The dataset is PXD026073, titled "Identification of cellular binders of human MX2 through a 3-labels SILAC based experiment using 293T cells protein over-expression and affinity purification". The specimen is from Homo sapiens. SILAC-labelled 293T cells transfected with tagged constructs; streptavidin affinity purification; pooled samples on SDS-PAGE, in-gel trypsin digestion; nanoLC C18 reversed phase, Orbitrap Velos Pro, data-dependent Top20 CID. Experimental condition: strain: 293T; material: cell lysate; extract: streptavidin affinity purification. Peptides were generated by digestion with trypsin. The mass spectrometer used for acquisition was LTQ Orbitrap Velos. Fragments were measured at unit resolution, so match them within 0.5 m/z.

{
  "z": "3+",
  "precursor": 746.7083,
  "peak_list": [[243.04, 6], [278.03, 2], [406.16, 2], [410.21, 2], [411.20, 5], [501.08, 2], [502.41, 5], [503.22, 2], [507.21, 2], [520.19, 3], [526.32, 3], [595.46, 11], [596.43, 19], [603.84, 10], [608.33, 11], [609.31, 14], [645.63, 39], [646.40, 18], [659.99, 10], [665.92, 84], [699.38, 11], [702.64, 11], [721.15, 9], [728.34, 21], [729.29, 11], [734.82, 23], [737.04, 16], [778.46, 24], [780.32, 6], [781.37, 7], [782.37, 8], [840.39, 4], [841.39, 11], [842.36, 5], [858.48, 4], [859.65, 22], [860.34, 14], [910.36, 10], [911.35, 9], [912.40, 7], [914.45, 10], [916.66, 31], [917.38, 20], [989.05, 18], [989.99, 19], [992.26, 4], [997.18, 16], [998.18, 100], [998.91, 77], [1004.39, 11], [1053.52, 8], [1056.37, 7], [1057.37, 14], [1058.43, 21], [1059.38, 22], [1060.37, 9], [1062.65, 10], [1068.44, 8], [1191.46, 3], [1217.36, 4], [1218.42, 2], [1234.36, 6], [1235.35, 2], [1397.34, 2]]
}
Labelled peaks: 243.04 = b2 | 406.16 = b3 | 411.20 = y3 | 520.19 = b4 | 526.32 = y4 | 665.92 = y16(3+) | 699.38 = b11(2+) | 728.34 = y6 | 729.29 = y6 13C | 778.46 = y13(2+) | 780.32 = b6-NH3 | 841.39 = y7 | 842.36 = y7 13C | 860.34 = y14(2+) | 914.45 = b15(2+) | 916.66 = y15(2+) | 998.18 = y16(2+) | 1004.39 = y8 or b8-NH3 | 1234.36 = b10 | 1235.35 = b10 13C
Candidate sequences:
* LEYNYNSHNVYIMADK[Label:2H(4)]QK[Label:2H(4)] (0.99)
Monoisotopic mass: 2237.1027 Da | From protein: Green fluorescent protein (GFP, P42212) | Species: Aequorea victoria | Precursor neutral mass: 2237.103 Da